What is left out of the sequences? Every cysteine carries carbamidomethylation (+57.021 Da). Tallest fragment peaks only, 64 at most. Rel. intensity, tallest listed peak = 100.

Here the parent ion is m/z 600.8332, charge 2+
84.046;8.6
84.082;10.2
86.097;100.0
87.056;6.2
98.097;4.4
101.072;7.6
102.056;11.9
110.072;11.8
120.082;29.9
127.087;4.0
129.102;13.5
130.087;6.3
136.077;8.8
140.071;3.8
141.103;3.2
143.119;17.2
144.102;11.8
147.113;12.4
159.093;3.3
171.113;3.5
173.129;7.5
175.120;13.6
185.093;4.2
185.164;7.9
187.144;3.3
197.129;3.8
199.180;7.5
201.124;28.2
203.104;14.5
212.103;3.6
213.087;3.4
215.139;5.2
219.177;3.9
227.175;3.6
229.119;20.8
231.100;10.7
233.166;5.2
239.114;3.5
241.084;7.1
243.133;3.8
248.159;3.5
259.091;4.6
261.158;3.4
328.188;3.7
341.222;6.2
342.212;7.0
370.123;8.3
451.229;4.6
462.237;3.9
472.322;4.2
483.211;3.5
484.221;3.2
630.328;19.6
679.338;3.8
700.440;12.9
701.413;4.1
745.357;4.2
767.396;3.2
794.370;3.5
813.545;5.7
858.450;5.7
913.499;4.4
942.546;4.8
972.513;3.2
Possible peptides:
  EEELVELLAR, probability 0.90
Formula: C52H89N13O19
Error: +10.1 ppm
Intensity explained: 33%
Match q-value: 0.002
From protein: Unconventional myosin-VIIb (MYO7B, Q6PIF6)
Protein positions: 1324-1333
Precursor neutral mass: 1199.652 Da
Peak identities: y1 = 175.120; y4 = 472.322; y6 = 700.440; y8 = 942.546; b2 = 259.091; y3-NH3 = 342.212; b2-H2O = 241.084; b3-H2O = 370.123; b4-H2O = 483.211; a1 = 102.056; a2 = 231.100; immonium L/I = 86.097

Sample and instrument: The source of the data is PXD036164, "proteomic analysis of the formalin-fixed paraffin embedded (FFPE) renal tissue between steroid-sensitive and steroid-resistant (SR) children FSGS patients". The sample is from Homo sapiens. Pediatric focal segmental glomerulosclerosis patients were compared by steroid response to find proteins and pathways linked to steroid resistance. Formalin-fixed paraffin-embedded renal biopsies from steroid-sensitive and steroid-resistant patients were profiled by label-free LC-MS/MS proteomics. Sample conditions: material: kidney biopsy, formalin-fixed paraffin-embedded; clinical group: focal segmental glomerulosclerosis (children). Enzyme: trypsin. Mass spectrometer Q Exactive HF, fragmentation HCD.